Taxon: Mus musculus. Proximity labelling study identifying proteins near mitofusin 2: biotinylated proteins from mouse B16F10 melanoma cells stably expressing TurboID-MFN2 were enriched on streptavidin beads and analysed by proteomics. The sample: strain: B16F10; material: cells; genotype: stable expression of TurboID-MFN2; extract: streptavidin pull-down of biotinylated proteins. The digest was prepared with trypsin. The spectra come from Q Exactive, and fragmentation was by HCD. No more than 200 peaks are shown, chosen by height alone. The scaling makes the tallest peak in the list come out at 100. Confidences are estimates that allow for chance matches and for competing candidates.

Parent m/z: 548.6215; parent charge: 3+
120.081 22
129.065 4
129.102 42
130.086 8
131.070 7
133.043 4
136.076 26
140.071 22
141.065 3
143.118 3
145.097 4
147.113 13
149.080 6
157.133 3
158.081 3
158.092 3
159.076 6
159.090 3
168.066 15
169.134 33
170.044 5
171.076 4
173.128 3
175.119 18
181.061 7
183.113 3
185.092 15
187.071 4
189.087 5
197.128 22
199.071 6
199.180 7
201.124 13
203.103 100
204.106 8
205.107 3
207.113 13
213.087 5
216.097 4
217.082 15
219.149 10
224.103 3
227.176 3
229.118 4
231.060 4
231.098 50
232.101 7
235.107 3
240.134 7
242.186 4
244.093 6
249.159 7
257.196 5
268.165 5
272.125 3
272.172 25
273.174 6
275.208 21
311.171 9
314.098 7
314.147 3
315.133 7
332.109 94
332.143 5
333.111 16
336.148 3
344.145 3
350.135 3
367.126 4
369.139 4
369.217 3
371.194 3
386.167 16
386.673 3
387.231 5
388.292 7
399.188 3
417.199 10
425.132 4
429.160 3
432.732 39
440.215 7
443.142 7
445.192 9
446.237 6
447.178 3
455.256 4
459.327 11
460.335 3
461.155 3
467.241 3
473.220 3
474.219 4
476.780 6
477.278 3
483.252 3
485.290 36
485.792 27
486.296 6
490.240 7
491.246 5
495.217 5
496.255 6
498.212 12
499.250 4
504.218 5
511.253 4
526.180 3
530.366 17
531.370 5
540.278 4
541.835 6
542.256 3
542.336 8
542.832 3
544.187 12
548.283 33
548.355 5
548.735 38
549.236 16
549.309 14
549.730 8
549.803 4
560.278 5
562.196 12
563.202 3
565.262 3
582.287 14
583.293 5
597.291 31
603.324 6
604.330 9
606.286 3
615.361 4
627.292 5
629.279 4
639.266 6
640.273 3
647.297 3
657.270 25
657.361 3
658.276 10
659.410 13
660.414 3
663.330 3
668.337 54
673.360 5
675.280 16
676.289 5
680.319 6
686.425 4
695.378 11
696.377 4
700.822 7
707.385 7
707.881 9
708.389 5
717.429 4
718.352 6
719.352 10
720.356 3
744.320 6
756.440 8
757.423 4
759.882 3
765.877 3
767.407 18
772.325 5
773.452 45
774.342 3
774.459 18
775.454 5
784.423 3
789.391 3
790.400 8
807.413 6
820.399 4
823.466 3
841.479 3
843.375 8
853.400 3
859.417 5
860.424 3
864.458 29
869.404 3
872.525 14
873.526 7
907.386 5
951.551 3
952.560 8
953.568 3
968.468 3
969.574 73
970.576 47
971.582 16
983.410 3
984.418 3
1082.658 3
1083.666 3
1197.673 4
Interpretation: TETDDLPVNEAAIKK (very strong)
Elemental formula: C70H118N18O27
Intensity explained: 48%
Bond coverage: 13 of 14
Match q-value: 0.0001
From protein: Mitochondrial fission regulator 2 (Mtfr2, Q8VED8)
Protein positions: 145-159
Observed mass: 1642.843 Da
Assigned peaks: 203.103 [a2] | 332.109 [int TDD] | 969.574 [y9] | 231.098 [b2] | 970.576 [y9+i] | 773.452 [y7] | 129.102 [y1-H2O] | 485.290 [y9²⁺] | 485.792 [y9²⁺+i] | 657.270 [b6-H2O] | 275.208 [y2] | 774.459 [y7+i] | 530.366 [y5] | 971.582 [y9+2i] | 333.111 [int TDD+i] | 386.167 [int NEAA] | 675.280 [b6] | 582.287 [int PVNEAA] | 872.525 [y8] | 147.113 [y1] | 659.410 [y6] | 544.187 [b5-H2O] | 562.196 [b5] | 459.327 [y4] | 658.276 [b6-H2O+i] | 311.171 [int PVN] | 707.881 [y13²⁺+i] | 445.192 [int TDDL] | 204.106 [a2+i] | 130.086 [y1-NH3] | 952.560 [y9-NH3] | 707.385 [y13²⁺] | 388.292 [y3] | 314.098 [int TDD-H2O] | 315.133 [int NEA] | 440.215 [int PVNE] | 873.526 [y8+i] | 232.101 [b2+i] | 476.780 [y9-NH3²⁺] | 486.296 [y9²⁺+2i] | 541.835 [y10²⁺] | 676.289 [b6+i] | 708.389 [y13²⁺+2i] | 387.231 [y7²⁺] | 772.325 [b7] | 213.087 [b2-H2O] | 257.196 [y2-H2O] | 531.370 [y5+i] | 583.293 [int PVNEAA+i] | 332.143 [b3] | 511.253 [int PVNEA] | 1197.673 [y11] | 461.155 [int ETDD] | 344.145 [int DDL] | 429.160 [b4-H2O] | 477.278 [y9-NH3²⁺+i] | 951.551 [y9-H2O] | 563.202 [b5+i] | 272.125 [int EAA] | 660.414 [y6+i] | 853.400 [b8-H2O] | 460.335 [y4+i] | 447.178 [b4] | 953.568 [y9-NH3+i] | 1082.658 [y10] | 1083.666 [y10+i]